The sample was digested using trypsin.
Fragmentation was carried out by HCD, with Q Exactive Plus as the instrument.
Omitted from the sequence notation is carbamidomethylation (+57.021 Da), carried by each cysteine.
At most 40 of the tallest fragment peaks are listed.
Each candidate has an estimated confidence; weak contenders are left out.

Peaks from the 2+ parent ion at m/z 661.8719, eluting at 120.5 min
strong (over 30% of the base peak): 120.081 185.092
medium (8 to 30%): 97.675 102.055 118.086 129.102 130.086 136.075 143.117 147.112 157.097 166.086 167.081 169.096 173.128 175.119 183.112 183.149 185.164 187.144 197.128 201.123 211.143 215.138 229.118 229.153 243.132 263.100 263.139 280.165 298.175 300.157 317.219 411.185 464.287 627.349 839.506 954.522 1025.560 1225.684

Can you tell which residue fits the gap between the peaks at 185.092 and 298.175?
Peak-to-peak difference 113.083; matches leucine or isoleucine (L/I), residue mass 113.084.

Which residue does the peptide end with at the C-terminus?
K, lysine.

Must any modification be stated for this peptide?
No modification to report.

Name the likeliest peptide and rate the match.
PSIADLVYFGLK
Match probability: 0.99

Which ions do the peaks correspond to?
120.081: F immonium, 129.102: y1-H2O+, 130.086: y1-NH3+, 136.075: Y immonium, 147.112: y1+, 157.097: a2+, 167.081: b2-H2O+, 173.128: int(SI-CO), 183.112: int(SI-H2O), 185.092: b2+, 201.123: int(SI), 229.118: int(DL), 263.139: int(VY), 280.165: b3-H2O+, 298.175: b3+, 300.157: int(IAD), 317.219: y3+, 464.287: y4+, 627.349: y5+, 839.506: y7+, 954.522: y8+, 1025.560: y9+, 1225.684: y11+

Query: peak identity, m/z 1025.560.
That's y9+ at m/z 1025.560, in other words the last 9 residues (ADLVYFGLK), charge 1+.

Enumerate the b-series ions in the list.
b2 and b3.

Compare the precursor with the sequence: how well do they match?
Using the theoretical m/z of 661.8714, one obtains an error of +0.8 ppm.